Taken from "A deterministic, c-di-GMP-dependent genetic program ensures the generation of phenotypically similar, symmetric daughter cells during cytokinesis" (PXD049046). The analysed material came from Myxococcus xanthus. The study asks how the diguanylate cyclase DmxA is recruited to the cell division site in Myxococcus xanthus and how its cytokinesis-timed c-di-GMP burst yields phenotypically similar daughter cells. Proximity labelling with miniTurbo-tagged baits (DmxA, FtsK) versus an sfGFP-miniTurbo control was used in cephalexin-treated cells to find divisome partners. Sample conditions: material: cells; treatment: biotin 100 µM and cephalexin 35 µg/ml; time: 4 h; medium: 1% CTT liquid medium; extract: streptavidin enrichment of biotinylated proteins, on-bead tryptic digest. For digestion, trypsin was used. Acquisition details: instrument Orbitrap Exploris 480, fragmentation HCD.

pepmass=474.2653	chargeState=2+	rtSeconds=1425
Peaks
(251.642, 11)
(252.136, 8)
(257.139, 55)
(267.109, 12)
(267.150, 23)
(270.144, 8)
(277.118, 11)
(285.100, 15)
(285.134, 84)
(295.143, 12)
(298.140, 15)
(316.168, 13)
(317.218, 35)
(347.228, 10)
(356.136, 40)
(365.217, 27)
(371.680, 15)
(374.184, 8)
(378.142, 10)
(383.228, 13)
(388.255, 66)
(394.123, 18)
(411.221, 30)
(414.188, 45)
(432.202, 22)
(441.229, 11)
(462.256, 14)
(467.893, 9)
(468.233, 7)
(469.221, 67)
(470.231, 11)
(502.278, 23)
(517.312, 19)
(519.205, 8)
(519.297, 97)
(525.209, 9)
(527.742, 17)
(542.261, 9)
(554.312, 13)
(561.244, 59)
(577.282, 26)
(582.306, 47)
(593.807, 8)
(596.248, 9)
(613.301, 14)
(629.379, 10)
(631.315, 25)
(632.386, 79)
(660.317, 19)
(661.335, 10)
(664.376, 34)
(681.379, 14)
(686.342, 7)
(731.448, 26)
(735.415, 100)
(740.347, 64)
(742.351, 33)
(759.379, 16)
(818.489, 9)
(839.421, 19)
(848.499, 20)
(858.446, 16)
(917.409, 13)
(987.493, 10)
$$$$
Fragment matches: 317.218 -> y3 +LGK | 388.255 -> y4 +A | 519.297 -> y5 +M | 632.386 -> y6 +L | 731.448 -> y7 +V | 818.489 -> y8 +S | 631.315 -> b6 | 502.278 -> y5-NH3 | 251.642 -> y5-NH3++ | 298.140 -> b3-H2O | 411.221 -> b4-H2O | 542.261 -> b5-H2O | 613.301 -> b6-H2O | 316.168 -> LMA internal
Peptide candidates: {"ESVLMALGK": "99%"}
Precursor error: +0.3 ppm
Intensity explained: 28%
Observed mass: 946.516 Da
Residues whose order the peaks leave open: L7-K9
Likely co-fragmented peptide: HFFEVQEHFAK, charge 3, m/z 473.57; its peaks: 285.134 -> b2 | 365.217 -> y3 | 432.202 -> b3 | 561.244 -> b4 | 660.317 -> b5 | 759.379 -> y6 | 858.446 -> y7 | 987.493 -> y8